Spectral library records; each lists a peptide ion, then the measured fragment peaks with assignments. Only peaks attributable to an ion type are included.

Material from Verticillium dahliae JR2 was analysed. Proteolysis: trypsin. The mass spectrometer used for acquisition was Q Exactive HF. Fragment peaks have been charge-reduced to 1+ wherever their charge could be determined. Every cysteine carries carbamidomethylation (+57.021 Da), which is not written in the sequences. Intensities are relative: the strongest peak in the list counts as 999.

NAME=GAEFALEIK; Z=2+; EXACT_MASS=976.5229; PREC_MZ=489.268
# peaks
productMz=120.081 I=999 assignment=Imm-F; productMz=86.097 I=857 assignment=Imm-L/I; productMz=101.071 I=647 assignment=a2;
productMz=129.066 I=552 assignment=b2; productMz=102.056 I=489 assignment=Imm-E; productMz=129.103 I=413 assignment=y1-H2O;
productMz=84.082 I=369 assignment=Imm-K-NH3; productMz=720.432 I=341 assignment=y6; productMz=573.356 I=332 assignment=y5;
productMz=147.113 I=322 assignment=y1; productMz=260.199 I=319 assignment=y2; productMz=185.128 I=167 assignment=internal AL;
productMz=130.087 I=165 assignment=y1-NH3; productMz=371.228 I=158 assignment=y3-H2O; productMz=314.172 I=141 assignment=internal ALE;
productMz=502.327 I=118 assignment=y4; productMz=84.045 I=115 assignment=Imm-E-H2O; productMz=157.134 I=104 assignment=internal AL-CO;
productMz=201.087 I=92 assignment=internal AE; productMz=389.240 I=82 assignment=y3
ID confidence: 99%

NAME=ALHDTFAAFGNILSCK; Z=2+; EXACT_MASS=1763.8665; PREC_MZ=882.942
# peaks
productMz=394.175 I=999 assignment=y3; productMz=253.093 I=998 assignment=internal HD; productMz=1009.515 I=902 assignment=y9;
productMz=322.187 I=821 assignment=b3; productMz=791.403 I=793 assignment=y7; productMz=938.479 I=739 assignment=y8;
productMz=1443.691 I=727 assignment=y13; productMz=1080.557 I=717 assignment=y10; productMz=507.260 I=704 assignment=y4;
productMz=1328.661 I=636 assignment=y12; productMz=307.144 I=595 assignment=y2; productMz=437.214 I=536 assignment=b4;
productMz=1764.871 I=477 assignment=precursor; productMz=756.362 I=431 assignment=b7; productMz=538.263 I=427 assignment=b5;
productMz=790.879 I=418 assignment=y14++; productMz=304.177 I=399 assignment=b3-H2O; productMz=1227.636 I=390 assignment=y11;
productMz=129.103 I=369 assignment=y1-H2O; productMz=147.113 I=367 assignment=y1; productMz=827.401 I=333 assignment=b8;
productMz=974.469 I=328 assignment=b9; productMz=1145.534 I=292 assignment=b11; productMz=685.330 I=288 assignment=b6;
productMz=130.086 I=250 assignment=y1-NH3; productMz=1031.481 I=238 assignment=b10; productMz=620.345 I=200 assignment=y5;
productMz=354.140 I=196 assignment=internal HDT; productMz=667.323 I=191 assignment=b6-H2O; productMz=248.070 I=188 assignment=internal SC
ID confidence: 99%

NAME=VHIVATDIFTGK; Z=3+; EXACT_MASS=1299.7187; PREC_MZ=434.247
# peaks
productMz=350.219 I=999 assignment=b3; productMz=237.135 I=907 assignment=b2; productMz=452.250 I=852 assignment=y4;
productMz=204.135 I=679 assignment=y2; productMz=120.081 I=435 assignment=Imm-F; productMz=449.288 I=418 assignment=b4;
productMz=129.103 I=311 assignment=y1-H2O; productMz=520.321 I=222 assignment=b5; productMz=147.113 I=220 assignment=y1;
productMz=201.123 I=207 assignment=internal DI-CO; productMz=110.072 I=173 assignment=Imm-H; productMz=130.086 I=169 assignment=y1-NH3;
productMz=565.336 I=157 assignment=y5; productMz=680.355 I=156 assignment=y6; productMz=736.400 I=156 assignment=b7;
productMz=186.124 I=153 assignment=y2-H2O; productMz=718.382 I=146 assignment=b7-H2O; productMz=209.139 I=60 assignment=a2;
productMz=233.165 I=55 assignment=internal IF-CO; productMz=603.362 I=54 assignment=b6-H2O; productMz=332.208 I=54 assignment=b3-H2O;
productMz=251.150 I=53 assignment=internal HI; productMz=261.158 I=47 assignment=internal IF; productMz=223.155 I=44 assignment=internal HI-CO;
productMz=229.119 I=37 assignment=internal DI; productMz=492.328 I=36 assignment=a5; productMz=187.108 I=31 assignment=y2-NH3
ID confidence: 99%

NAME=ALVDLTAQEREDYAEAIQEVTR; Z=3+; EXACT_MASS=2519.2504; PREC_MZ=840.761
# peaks
productMz=2237.073 I=999 assignment=y19; productMz=2008.959 I=927 assignment=y17; productMz=2336.142 I=748 assignment=y20;
productMz=2122.043 I=544 assignment=y18; productMz=1907.909 I=423 assignment=y16; productMz=816.461 I=359 assignment=y7;
productMz=945.502 I=358 assignment=y8; productMz=632.338 I=326 assignment=y5; productMz=745.422 I=276 assignment=y6;
productMz=1179.598 I=219 assignment=y10; productMz=399.224 I=217 assignment=b4; productMz=1016.537 I=215 assignment=y9;
productMz=1836.868 I=200 assignment=y15; productMz=328.187 I=115 assignment=internal LVD; productMz=1708.806 I=106 assignment=y14;
productMz=284.196 I=105 assignment=b3; productMz=504.282 I=99 assignment=y4; productMz=375.235 I=84 assignment=y3;
productMz=276.167 I=74 assignment=y2
ID confidence: 99%

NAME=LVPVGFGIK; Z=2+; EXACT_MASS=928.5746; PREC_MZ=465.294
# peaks
productMz=717.430 I=999 assignment=y7; productMz=185.165 I=828 assignment=a2; productMz=86.097 I=709 assignment=Imm-L/I;
productMz=521.309 I=551 assignment=y5; productMz=169.134 I=449 assignment=internal VP-CO; productMz=70.066 I=442 assignment=Imm-P;
productMz=620.377 I=314 assignment=y6; productMz=72.082 I=273 assignment=Imm-V; productMz=213.160 I=153 assignment=b2;
productMz=197.129 I=150 assignment=internal VP; productMz=147.113 I=131 assignment=y1; productMz=458.242 I=131 assignment=internal PVGFG;
productMz=317.218 I=99 assignment=y3; productMz=129.103 I=90 assignment=y1-H2O; productMz=130.087 I=84 assignment=y1-NH3;
productMz=254.149 I=81 assignment=internal PVG; productMz=262.119 I=79 assignment=internal GFG; productMz=571.326 I=74 assignment=internal PVGFGI;
productMz=375.204 I=59 assignment=internal GFGI; productMz=84.082 I=59 assignment=Imm-K-NH3; productMz=401.219 I=52 assignment=internal PVGF;
productMz=446.276 I=25 assignment=y4-H2O; productMz=120.081 I=24 assignment=Imm-F; productMz=260.198 I=22 assignment=y2;
productMz=310.213 I=22 assignment=b3
ID confidence: 99%

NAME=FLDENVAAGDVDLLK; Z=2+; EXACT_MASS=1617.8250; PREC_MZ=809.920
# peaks
productMz=901.498 I=999 assignment=y9; productMz=830.462 I=344 assignment=y8; productMz=1358.678 I=292 assignment=y13;
productMz=759.424 I=257 assignment=y7; productMz=233.165 I=245 assignment=a2; productMz=1000.564 I=222 assignment=y10;
productMz=376.185 I=163 assignment=b3; productMz=1114.614 I=152 assignment=y11; productMz=261.160 I=115 assignment=b2;
productMz=718.345 I=104 assignment=b6; productMz=359.119 I=101 assignment=internal DEN; productMz=1243.641 I=84 assignment=y12;
productMz=587.377 I=84 assignment=y5; productMz=245.077 I=72 assignment=internal DE; productMz=458.189 I=70 assignment=internal DENV;
productMz=373.281 I=62 assignment=y3; productMz=488.309 I=60 assignment=y4; productMz=602.242 I=54 assignment=b5-NH3;
productMz=505.228 I=50 assignment=b4; productMz=619.275 I=45 assignment=b5; productMz=860.410 I=44 assignment=b8;
productMz=701.311 I=40 assignment=b6-NH3; productMz=260.197 I=39 assignment=y2; productMz=244.092 I=37 assignment=internal EN;
productMz=358.162 I=21 assignment=internal LDE
ID confidence: 99%